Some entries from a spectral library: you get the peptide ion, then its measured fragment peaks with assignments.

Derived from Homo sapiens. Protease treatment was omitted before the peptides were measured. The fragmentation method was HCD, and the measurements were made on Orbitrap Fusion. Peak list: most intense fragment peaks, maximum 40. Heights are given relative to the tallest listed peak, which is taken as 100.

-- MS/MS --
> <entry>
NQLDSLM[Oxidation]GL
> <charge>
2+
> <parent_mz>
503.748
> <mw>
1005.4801
m/e,intensity,label
84.044,29,Imm-Q-17
84.081,19,
86.096,100,Imm-L/I
87.055,9,a1
101.071,14,Imm-Q
102.055,23,
118.086,42,
120.081,12,
129.102,19,
132.077,16,
132.102,28,y1
136.076,49,
143.118,27,
183.113,17,
187.144,42,
189.124,58,y2
215.139,29,
226.083,11,b2-17
228.135,9,
229.119,36,
233.129,13,
243.109,28,b2
261.124,11,
286.177,13,
336.159,20,y3
390.167,9,
409.690,19,
438.201,9,
500.272,11,
558.253,10,b5
597.325,9,
649.269,25,
653.326,10,b6-18
671.336,14,b6
760.388,20,
762.353,10,
801.347,9,b7-17
818.371,35,b7
875.393,13,b8
889.430,24,
P(correct): 99%

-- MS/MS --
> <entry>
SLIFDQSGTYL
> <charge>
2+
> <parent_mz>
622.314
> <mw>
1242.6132
m/e,intensity,label
86.096,46,Imm-L/I
101.071,5,Imm-Q
110.071,5,
119.049,5,
120.080,14,Imm-F
129.102,24,
132.102,31,y1
136.075,100,Imm-Y
173.128,45,a2
201.123,40,b2
233.165,7,
237.123,6,internal TY-28
244.093,5,internal DQ
265.118,4,internal TY
269.186,4,
295.165,41,y2
314.208,30,b3
339.130,4,
376.187,4,internal IFD
391.161,8,internal FDQ
461.276,8,b4
540.267,15,y5
547.762,15,
556.767,4,
576.303,8,b5
613.309,20,prec-18^2
618.253,5,
668.326,8,y6
704.362,14,b6
765.339,4,y7-18
783.351,15,y7
791.393,8,b7
912.410,9,y8-18
913.429,5,
930.421,21,y8
931.447,25,b9-18
949.462,28,b9
1043.505,4,y9
1094.515,13,b10-18
1112.526,23,b10
P(correct): 99%

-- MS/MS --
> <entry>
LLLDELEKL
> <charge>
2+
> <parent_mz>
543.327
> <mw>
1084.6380
m/e,intensity,label
84.044,5,Imm-E-18
84.081,8,Imm-K-17
86.096,100,Imm-L/I
118.086,15,
120.081,11,
129.102,38,
130.065,10,
132.102,15,y1
136.076,7,
159.092,27,
175.108,42,
199.180,55,a2
227.175,35,b2
229.118,9,internal LD
240.098,8,
240.134,10,
243.134,7,internal EL
245.077,8,internal DE
257.124,4,
260.197,13,y2
344.160,7,
358.161,13,internal LDE
361.187,15,
368.156,5,
456.253,4,
471.246,5,internal LLDE
474.271,5,
484.277,4,
487.203,4,internal DELE
612.335,11,
631.366,6,y5
725.418,18,
746.392,16,y6
826.454,4,b7
854.410,6,
859.476,54,y7
911.497,28,
953.471,5,
968.519,9,
972.560,10,y8
P(correct): 99%

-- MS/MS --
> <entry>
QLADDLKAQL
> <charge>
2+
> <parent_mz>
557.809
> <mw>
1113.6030
m/e,intensity,label
84.045,20,Imm-Q-17
84.081,26,Imm-K-17
86.097,41,Imm-L/I
101.071,11,a1
120.081,30,
129.067,8,
129.103,47,
132.103,15,y1
136.076,19,
141.067,8,
173.480,6,
187.073,8,internal AD
196.146,23,
197.130,34,
200.104,8,internal AQ
214.157,28,a2
219.151,15,
224.141,9,b2-18
225.125,7,b2-17
242.152,21,b2
243.136,9,y2-17
247.146,6,
296.163,7,b3-17
302.101,23,internal ADD
459.296,13,y4
492.266,10,b9^2
525.235,18,b5-18
526.220,9,b5-17
548.809,100,prec-18^2
572.381,9,y5
614.320,8,
638.320,9,b6-18
687.409,9,y6
703.851,6,
742.379,7,
802.437,13,y7
838.438,9,b8-17
867.427,25,
873.474,25,y8
966.498,15,b9-17
P(correct): 99%